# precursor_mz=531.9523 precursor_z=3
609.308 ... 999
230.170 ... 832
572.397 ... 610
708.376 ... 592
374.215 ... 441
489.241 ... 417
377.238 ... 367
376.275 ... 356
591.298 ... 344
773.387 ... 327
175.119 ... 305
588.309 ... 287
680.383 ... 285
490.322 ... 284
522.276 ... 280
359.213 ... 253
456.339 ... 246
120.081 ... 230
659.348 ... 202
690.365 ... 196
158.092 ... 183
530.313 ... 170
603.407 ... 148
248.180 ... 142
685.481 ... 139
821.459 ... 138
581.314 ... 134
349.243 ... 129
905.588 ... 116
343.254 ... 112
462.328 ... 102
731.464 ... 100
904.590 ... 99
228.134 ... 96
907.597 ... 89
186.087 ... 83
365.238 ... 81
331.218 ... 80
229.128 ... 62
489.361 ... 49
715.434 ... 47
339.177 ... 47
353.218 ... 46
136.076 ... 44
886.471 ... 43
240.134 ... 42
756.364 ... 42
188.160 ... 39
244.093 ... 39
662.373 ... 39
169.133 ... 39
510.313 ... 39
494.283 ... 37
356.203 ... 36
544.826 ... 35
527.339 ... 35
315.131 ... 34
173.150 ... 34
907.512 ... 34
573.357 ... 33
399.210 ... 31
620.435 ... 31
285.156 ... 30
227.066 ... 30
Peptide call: (+229.16)-EYSVLNAVDQAR
How sure: 99%
Formula: C66[13C]4H113N18[15N]O23
Monoisotopic mass: 1592.8361 Da
Mass error: -0.7 ppm
Observed mass: 1592.835 Da
Peak identities:
b(3): 609.308
cleaved tag: 230.170
b(4): 708.376
y(3): 374.215
y(4): 489.241
b(3)-H2O: 591.298
y(7): 773.387
y(1): 175.119
y(5): 588.309
a(4): 680.383
b(2): 522.276
b(1): 359.213
y(6): 659.348
b(4)-H2O: 690.365
y(1)-NH3: 158.092
b(5): 821.459
a(3): 581.314
LN internal: 228.134
NA internal: 186.087
a(1): 331.218
y(2)-NH3: 229.128
immonium Y: 136.076
y(8): 886.471
y(7)-NH3: 756.364
DQ internal: 244.093
a(2): 494.283
y(3)-H2O: 356.203
DQA internal: 315.131
NAV internal: 285.156

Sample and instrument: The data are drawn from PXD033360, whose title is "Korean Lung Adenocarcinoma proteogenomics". Sample from Homo sapiens. Conditions of this sample: material: lung tissue; clinical group: never-smoker lung adenocarcinoma without EGFR or ALK alteration; extract: tryptic peptides, high-pH reversed-phase fraction, global proteome; fraction: 6. Digestion of the proteins employed trypsin. Mass spectrometer: Q Exactive. Fragmentation method: HCD.